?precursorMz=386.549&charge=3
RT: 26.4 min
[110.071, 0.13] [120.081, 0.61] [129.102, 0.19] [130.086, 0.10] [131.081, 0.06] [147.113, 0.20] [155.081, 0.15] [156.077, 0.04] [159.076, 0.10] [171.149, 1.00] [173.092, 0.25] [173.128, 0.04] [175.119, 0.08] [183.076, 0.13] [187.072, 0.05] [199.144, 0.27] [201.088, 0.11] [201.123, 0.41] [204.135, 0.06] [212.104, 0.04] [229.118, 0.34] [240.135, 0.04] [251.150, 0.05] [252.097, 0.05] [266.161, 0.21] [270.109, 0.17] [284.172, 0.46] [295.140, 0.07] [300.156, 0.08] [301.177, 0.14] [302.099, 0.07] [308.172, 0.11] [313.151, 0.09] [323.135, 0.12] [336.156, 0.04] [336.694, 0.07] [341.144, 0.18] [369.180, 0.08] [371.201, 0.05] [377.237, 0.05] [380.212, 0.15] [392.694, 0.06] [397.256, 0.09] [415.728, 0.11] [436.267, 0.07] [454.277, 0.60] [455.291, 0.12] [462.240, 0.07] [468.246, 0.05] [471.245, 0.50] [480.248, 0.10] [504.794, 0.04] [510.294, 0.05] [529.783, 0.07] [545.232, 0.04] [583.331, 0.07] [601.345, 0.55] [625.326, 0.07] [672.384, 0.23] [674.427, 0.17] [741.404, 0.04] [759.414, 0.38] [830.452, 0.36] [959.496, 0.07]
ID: VVEASAFGIHK (0.99)
Modifications: none
Chemical formula: C53H84N14O15
Bonds covered: 10 of 10
Observed mass: 1156.625 Da
Order not shown by the fragments: none
Fragment ions: y1 (147.113), y2 (284.172), y3 (397.256), y4 (454.277), y5 (601.345), y5^2+ (301.177), y6 (672.384), y6^2+ (336.694), y7 (759.414), y7^2+ (380.212), y8 (830.452), y8^2+ (415.728), y9 (959.496), y9^2+ (480.248), y10^2+ (529.783), b2 (199.144), y1-18 (129.102), y1-17 (130.086), y2-18 (266.161), y4-18 (436.267), y7-18 (741.404), y7-18^2+ (371.201), y9-18^2+ (471.245), b5-18 (468.246), a2 (171.149), AS-28 internal (131.081), AS internal (159.076), EA-28 internal (173.092), EA-18 internal (183.076), EA internal (201.088), VE-28 internal (201.123), VE internal (229.118), IH internal (251.150), VEA internal (300.156), GIH internal (308.172), imm(H) (110.071), imm(F) (120.081)

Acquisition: Sample details: run type: standard. Fragmented using HCD. No biological sample was used; the peptides were synthesised.